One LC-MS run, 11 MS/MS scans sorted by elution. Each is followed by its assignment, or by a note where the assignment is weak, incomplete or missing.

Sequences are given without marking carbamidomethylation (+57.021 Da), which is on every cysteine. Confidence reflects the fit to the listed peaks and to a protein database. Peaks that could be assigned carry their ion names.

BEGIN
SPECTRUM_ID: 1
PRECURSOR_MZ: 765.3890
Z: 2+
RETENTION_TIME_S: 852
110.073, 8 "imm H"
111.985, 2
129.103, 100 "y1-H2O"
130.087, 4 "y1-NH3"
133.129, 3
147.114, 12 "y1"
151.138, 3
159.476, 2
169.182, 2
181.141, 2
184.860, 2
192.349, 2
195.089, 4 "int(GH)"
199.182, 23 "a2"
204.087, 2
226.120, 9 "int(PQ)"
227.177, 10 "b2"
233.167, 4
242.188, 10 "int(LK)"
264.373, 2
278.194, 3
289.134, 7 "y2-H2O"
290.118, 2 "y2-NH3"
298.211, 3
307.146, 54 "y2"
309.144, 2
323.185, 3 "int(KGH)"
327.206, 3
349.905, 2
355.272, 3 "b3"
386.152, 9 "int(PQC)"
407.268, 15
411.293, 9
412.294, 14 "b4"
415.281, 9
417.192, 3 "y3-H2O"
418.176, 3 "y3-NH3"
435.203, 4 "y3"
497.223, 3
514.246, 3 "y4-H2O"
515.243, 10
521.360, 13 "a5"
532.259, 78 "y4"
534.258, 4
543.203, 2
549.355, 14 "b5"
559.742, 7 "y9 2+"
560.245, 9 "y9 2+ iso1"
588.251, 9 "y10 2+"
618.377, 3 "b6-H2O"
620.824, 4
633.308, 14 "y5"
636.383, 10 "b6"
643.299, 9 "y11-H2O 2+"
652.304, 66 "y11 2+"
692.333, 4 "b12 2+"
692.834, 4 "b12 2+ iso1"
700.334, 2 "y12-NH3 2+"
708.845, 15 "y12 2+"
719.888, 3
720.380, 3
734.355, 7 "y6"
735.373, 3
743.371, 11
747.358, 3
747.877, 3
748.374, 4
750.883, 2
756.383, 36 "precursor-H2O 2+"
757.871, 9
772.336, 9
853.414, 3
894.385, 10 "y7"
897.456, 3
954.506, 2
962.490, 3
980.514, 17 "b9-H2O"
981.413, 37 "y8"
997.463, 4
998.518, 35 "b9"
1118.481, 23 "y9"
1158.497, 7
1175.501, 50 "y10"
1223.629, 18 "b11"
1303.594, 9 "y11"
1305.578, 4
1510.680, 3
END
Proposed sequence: LLKGHSCTTPQCK (prob. 0.99)

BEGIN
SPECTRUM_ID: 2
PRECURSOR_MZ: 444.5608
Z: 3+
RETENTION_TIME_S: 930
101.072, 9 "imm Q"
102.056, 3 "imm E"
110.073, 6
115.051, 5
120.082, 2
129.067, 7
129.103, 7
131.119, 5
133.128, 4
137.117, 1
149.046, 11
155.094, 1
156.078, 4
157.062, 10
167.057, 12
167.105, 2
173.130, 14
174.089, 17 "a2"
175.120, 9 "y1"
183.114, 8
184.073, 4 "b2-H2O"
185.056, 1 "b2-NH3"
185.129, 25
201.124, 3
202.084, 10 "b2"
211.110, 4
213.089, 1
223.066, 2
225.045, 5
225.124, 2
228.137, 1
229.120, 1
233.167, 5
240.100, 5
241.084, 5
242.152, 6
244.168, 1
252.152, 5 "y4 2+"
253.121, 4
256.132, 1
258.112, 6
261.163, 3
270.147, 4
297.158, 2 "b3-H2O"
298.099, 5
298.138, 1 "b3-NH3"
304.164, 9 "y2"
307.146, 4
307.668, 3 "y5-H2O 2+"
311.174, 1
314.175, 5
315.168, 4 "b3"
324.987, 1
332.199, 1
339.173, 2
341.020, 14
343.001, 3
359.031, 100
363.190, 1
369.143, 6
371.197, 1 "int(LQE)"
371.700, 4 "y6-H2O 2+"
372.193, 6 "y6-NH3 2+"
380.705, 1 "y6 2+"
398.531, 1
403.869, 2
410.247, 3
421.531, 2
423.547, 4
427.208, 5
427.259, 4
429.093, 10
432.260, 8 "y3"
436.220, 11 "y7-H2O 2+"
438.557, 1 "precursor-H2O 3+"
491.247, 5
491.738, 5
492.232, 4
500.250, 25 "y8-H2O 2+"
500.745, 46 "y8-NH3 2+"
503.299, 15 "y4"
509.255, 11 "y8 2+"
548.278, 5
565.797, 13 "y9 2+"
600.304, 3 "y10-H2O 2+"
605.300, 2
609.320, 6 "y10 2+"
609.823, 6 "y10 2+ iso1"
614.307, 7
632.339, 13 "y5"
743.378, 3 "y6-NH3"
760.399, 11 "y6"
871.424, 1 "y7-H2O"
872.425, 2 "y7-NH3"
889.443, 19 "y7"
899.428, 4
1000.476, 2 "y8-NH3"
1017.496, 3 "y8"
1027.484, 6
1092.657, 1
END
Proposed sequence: NSLQEQEAKER (prob. 0.99)

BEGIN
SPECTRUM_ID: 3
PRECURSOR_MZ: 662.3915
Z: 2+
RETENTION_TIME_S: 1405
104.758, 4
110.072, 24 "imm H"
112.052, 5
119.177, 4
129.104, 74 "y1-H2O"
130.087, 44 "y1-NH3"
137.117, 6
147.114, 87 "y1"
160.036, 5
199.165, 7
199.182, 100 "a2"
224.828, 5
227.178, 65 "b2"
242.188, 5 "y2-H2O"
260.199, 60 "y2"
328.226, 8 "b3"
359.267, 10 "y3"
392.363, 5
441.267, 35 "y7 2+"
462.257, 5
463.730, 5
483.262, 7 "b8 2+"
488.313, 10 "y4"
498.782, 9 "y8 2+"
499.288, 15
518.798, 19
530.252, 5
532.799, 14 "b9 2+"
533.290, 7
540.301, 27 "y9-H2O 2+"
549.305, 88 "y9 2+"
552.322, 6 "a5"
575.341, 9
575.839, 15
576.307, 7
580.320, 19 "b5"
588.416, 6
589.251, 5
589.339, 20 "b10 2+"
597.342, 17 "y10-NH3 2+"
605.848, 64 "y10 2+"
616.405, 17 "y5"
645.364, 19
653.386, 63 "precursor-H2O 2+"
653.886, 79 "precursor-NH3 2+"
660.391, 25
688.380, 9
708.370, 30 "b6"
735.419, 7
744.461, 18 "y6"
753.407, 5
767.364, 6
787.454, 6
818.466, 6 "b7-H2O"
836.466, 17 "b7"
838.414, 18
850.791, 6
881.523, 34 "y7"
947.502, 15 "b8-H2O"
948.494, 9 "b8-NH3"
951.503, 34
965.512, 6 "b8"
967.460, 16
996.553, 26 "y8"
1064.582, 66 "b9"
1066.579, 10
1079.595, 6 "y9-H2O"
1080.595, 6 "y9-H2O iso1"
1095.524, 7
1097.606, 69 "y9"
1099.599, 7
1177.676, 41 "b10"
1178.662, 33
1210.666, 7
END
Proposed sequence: ILTDHQKEVLK (prob. 0.99)

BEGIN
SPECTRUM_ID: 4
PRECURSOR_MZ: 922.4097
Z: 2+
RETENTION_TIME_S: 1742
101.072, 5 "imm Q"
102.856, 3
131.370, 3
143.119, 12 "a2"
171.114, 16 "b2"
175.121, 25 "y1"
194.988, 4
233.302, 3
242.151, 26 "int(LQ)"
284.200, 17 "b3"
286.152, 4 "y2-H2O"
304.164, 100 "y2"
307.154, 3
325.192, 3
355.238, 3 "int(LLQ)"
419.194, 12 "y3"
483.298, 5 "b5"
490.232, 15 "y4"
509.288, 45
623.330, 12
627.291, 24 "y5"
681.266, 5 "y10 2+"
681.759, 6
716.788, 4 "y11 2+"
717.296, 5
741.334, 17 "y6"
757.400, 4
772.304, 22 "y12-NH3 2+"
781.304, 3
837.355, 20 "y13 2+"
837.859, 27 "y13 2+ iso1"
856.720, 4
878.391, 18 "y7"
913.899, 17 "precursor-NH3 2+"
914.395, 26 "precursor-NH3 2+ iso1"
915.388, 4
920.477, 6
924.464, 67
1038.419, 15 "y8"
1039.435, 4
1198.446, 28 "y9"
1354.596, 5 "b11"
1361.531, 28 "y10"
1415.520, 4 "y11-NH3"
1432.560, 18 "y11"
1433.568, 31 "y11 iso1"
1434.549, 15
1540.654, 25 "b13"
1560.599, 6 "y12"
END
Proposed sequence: GLLQAYCCHNHADER (prob. 0.99)

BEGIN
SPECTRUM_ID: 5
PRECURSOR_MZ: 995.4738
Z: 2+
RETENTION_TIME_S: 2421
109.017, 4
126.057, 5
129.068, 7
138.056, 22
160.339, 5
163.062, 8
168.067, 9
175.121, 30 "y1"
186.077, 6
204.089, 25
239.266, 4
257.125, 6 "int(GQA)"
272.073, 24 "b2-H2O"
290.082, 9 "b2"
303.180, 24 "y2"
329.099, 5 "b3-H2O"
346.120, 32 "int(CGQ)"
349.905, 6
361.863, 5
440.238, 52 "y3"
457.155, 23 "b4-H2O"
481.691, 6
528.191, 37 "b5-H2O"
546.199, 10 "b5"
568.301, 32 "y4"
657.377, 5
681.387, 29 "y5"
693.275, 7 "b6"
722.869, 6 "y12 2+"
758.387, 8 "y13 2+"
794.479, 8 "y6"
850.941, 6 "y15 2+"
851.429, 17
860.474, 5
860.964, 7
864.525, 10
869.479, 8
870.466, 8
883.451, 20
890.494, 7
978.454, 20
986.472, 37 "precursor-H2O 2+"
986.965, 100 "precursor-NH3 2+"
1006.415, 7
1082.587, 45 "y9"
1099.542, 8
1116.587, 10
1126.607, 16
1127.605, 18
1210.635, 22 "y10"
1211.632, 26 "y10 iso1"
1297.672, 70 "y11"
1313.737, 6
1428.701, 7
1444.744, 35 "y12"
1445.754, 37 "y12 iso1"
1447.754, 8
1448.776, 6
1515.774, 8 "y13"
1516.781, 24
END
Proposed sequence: ECGQAFSQSSNLLQHQR (prob. 0.90)

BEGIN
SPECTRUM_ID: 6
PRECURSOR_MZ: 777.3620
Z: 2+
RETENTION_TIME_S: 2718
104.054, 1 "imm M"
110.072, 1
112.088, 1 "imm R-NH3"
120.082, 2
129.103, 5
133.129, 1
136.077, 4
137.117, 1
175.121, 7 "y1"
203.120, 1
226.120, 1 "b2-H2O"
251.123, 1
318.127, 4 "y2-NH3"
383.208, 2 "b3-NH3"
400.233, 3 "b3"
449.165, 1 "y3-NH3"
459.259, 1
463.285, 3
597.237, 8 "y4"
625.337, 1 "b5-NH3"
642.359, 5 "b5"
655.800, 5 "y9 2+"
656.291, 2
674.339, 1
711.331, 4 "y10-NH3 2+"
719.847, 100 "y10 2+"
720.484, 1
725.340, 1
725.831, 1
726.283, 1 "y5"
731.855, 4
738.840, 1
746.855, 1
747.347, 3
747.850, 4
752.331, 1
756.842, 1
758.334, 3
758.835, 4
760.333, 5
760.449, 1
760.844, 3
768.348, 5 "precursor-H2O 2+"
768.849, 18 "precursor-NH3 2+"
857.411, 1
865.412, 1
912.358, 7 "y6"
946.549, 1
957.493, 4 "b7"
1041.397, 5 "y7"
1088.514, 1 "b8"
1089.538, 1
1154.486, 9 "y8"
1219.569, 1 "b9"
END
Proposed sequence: DKRLEWEMMCR (prob. 0.99)

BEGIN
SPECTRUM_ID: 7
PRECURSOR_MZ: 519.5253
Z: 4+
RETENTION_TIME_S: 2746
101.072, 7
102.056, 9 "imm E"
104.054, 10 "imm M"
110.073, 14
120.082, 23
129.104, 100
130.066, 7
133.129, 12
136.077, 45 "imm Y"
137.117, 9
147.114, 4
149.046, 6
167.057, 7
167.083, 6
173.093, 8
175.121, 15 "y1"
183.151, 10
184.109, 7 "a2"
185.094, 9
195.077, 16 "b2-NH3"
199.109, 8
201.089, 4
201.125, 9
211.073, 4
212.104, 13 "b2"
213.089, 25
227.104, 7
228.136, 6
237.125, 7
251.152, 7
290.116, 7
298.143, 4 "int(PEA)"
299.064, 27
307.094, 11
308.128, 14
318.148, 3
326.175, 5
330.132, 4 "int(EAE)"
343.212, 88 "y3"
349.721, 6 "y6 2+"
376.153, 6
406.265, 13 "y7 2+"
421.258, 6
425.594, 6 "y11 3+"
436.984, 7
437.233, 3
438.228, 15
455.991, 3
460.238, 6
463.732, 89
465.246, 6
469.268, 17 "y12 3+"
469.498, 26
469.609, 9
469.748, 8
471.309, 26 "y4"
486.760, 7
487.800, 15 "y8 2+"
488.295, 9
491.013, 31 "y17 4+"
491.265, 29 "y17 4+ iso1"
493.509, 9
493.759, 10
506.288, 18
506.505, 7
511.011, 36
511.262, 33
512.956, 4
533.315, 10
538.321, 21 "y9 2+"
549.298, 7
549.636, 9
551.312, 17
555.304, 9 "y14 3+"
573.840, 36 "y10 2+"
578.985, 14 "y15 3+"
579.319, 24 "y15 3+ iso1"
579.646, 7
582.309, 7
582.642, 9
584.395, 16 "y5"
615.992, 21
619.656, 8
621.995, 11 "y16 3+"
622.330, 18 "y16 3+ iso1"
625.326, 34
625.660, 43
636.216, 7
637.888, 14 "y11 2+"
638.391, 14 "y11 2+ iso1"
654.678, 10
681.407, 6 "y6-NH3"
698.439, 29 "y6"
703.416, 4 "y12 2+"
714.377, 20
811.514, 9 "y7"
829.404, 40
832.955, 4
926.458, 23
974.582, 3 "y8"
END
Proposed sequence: NPEAEEMKATYINLKPAR (prob. 0.99)

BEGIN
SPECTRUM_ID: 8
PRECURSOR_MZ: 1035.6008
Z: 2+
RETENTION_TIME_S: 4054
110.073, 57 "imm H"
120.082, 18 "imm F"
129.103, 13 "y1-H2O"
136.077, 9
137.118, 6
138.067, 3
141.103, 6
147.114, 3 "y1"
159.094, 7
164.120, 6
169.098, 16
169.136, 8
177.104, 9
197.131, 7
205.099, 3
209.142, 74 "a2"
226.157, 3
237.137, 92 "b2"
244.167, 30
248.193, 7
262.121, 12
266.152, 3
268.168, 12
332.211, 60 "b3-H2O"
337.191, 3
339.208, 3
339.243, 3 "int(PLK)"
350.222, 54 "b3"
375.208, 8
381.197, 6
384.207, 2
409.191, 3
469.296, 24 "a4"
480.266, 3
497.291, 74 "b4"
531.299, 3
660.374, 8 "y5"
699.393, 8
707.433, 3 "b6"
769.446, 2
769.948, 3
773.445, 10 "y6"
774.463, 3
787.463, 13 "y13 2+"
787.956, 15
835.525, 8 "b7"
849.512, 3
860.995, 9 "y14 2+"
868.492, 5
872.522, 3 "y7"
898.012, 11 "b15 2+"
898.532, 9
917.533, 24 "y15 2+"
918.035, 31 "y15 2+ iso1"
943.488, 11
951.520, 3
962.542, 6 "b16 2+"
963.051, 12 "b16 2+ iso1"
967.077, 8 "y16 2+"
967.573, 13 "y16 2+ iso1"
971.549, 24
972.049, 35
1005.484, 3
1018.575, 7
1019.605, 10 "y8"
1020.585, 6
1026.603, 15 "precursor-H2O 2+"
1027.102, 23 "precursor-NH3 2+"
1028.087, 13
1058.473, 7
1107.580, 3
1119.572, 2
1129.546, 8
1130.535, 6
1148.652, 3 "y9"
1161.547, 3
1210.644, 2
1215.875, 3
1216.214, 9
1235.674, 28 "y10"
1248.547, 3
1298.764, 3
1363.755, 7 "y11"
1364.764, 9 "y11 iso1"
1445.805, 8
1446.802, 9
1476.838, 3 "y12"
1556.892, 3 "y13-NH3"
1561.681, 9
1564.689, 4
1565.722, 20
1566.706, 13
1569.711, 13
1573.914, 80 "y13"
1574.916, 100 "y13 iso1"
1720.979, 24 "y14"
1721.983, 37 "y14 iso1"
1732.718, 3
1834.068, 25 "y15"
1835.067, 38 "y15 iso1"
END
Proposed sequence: HVLFPLKSEFVILRDEK (prob. 0.99)

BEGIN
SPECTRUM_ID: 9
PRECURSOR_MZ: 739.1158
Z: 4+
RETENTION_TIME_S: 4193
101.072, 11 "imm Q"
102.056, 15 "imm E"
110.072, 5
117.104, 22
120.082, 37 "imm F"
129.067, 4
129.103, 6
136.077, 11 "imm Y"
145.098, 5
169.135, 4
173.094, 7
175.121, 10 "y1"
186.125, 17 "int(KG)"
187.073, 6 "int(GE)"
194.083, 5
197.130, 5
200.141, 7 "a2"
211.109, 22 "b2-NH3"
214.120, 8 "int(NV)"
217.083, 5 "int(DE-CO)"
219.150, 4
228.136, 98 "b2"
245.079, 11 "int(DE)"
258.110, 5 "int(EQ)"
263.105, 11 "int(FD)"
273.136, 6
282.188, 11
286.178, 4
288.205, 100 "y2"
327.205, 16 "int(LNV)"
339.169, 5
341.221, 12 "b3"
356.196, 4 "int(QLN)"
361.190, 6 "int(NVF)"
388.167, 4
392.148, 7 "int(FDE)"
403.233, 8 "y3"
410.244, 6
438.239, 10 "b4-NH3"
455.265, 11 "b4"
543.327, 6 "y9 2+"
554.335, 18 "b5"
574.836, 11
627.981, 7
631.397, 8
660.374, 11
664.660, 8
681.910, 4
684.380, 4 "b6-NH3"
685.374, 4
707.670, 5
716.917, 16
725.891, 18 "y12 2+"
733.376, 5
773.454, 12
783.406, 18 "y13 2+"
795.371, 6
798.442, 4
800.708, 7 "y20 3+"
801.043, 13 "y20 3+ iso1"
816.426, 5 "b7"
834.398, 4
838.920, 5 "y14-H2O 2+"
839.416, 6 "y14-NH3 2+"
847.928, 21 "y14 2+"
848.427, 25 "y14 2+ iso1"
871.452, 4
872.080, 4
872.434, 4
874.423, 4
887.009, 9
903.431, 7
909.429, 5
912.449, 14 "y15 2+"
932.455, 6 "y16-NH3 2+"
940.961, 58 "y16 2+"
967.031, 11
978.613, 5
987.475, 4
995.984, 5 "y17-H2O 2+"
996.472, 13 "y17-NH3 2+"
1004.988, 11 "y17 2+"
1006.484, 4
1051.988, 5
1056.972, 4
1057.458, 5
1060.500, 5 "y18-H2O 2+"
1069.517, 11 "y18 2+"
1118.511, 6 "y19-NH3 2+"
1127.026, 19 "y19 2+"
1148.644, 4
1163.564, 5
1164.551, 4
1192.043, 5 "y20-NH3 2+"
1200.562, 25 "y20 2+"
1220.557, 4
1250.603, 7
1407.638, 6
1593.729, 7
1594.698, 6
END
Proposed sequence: VQLNVFDEQGEEDSYDLKGRLDDIR (prob. 0.99)

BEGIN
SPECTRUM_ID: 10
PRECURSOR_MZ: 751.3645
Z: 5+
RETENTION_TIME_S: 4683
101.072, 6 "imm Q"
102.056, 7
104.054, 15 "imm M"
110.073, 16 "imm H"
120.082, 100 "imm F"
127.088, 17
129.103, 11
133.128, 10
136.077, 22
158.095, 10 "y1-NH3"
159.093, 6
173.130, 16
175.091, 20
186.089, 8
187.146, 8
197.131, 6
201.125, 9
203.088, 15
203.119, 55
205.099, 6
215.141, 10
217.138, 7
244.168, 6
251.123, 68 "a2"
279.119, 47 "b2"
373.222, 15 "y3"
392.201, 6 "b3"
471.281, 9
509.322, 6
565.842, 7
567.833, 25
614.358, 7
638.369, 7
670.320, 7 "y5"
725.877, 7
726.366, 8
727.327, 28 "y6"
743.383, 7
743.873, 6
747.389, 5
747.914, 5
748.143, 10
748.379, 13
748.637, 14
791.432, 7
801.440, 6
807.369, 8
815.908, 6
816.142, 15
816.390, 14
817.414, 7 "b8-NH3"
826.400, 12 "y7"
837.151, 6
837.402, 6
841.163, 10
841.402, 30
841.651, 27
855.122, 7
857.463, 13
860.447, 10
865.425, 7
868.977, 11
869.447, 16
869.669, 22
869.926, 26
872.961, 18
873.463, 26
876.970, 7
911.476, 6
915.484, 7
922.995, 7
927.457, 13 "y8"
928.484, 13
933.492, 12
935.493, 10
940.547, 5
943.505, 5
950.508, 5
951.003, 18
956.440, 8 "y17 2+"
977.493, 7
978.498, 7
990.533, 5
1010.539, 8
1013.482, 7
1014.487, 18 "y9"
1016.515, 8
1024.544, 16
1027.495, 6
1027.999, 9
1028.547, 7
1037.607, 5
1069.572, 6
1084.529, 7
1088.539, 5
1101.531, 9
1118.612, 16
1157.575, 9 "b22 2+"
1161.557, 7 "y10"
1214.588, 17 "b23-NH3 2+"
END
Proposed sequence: FMITGGNLQDSKDALHLAQTN[Deamidated]GMFFSTVGCHPTR (prob. 0.55); or FMITGGN[Deamidated]LQDSKDALHLAQTNGMFFSTVGCHPTR (prob. 0.15); or FMITGGNLQDSKDALHLAQ[Deamidated]TNGMFFSTVGCHPTR (prob. 0.10); or FMITGGNLQ[Deamidated]DSKDALHLAQTNGMFFSTVGCHPTR (prob. 0.10)
Positional isomers that this scan does not fully resolve.

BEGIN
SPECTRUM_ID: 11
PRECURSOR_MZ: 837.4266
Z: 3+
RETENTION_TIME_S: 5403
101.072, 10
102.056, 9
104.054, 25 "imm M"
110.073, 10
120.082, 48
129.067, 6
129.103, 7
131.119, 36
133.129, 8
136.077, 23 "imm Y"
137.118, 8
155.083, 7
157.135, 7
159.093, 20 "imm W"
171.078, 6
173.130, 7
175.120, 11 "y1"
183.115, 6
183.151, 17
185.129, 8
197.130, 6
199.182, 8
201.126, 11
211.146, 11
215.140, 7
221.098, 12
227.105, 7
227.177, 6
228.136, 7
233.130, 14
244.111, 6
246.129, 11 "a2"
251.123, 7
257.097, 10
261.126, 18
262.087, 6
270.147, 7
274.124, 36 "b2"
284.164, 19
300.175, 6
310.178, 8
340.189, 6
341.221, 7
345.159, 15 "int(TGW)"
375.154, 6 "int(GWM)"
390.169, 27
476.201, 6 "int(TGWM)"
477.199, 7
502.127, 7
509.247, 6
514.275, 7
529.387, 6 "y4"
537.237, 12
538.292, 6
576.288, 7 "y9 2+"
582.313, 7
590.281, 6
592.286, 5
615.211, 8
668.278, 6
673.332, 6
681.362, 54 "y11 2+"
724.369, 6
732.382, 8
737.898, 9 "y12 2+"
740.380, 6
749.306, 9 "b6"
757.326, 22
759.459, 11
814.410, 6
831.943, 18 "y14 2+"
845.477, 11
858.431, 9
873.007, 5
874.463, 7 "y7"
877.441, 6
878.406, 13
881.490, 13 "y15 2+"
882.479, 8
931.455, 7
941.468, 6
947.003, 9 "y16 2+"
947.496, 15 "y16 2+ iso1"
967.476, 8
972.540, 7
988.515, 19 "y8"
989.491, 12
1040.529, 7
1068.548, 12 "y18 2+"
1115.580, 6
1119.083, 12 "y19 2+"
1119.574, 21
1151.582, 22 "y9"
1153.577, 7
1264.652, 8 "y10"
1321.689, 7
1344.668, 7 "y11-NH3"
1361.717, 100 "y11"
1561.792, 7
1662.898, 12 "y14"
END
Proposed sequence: LCTGWMVTSLPLYNDDDLLKR (prob. 0.99)

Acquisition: Species: Homo sapiens. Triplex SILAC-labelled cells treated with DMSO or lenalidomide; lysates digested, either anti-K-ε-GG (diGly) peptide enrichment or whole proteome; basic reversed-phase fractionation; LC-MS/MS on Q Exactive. Experimental condition: extract: whole proteome; method: triplex SILAC (light/medium/heavy), basic reversed-phase fractionation, Q Exactive; silac mix: light lenalidomide 1 uM, medium lenalidomide 10 uM, heavy DMSO; fraction: 02. Proteins were cut into peptides with trypsin. Precursors were fragmented using HCD.